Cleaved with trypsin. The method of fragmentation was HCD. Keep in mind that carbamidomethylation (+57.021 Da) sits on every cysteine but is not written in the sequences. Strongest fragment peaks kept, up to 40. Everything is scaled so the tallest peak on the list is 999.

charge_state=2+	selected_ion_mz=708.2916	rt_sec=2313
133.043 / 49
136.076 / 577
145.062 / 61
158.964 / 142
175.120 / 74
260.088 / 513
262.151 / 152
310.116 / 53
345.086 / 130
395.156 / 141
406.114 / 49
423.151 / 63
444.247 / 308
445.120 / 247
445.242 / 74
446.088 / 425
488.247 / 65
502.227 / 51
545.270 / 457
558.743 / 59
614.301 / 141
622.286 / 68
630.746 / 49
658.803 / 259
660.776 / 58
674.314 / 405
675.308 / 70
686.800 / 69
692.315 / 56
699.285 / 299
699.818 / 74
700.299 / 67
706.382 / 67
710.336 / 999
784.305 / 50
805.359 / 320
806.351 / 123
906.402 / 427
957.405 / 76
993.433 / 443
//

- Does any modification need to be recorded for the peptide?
  No reportable modification.

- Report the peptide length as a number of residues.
  The peptide is 13 residues long.

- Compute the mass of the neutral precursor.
  Neutral mass = 2 × (m/z − 1.00728) = 1414.569 Da.

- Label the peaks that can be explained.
  175.120: y1 | 262.151: y2 | 488.247: y4 | 545.270: y5 | 674.314: y6 | 805.359: y7 | 906.402: y8 | 993.433: y9 | 145.062: b2 | 260.088: b3 | 423.151: b4 | 395.156: a4 | 699.285: prec-H2O++ | 136.076: Imm-Y

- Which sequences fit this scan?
  SGDYSTMEGPESR
Confidence: almost certain, 99%
Lower-ranked matches: none found